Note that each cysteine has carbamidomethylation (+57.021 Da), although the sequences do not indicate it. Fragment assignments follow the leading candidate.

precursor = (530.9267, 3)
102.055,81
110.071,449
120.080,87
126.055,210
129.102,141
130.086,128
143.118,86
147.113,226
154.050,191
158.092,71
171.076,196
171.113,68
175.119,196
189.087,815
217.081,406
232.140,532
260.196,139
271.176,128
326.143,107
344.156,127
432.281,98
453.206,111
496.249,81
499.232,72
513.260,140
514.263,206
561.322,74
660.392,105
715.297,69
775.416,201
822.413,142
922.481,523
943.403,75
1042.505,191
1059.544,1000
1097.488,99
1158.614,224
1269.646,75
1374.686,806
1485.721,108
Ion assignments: 147.113 [y(1)], 260.196 [y(2)], 432.281 [y(4)], 561.322 [y(5)], 660.392 [y(6)], 775.416 [y(7)], 922.481 [y(8)], 1059.544 [y(9)], 1158.614 [y(10)], 1374.686 [y(12)], 217.081 [b(2)], 129.102 [y(1)-H2O], 130.086 [y(1)-NH3], 1269.646 [y(11)-H2O], 1485.721 [y(13)-H2O], 326.143 [b(6)-H2O²⁺], 189.087 [a(2)], 453.206 [int SEVH], 499.232 [int VHFD], 102.055 [Imm-E], 110.071 [Imm-H], 120.080 [Imm-F]
Best candidate: SESEVHFDVETAIK, 0.99
Theoretical neutral mass: 1589.7573 Da; Bonds covered: 10 of 13; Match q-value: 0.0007; Order taken from the database: S1-E2, S3-E4, T11-A12

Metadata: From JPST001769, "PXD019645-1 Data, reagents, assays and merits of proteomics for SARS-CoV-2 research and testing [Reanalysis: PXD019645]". Digest: trypsin. The data come from Orbitrap Fusion Lumos.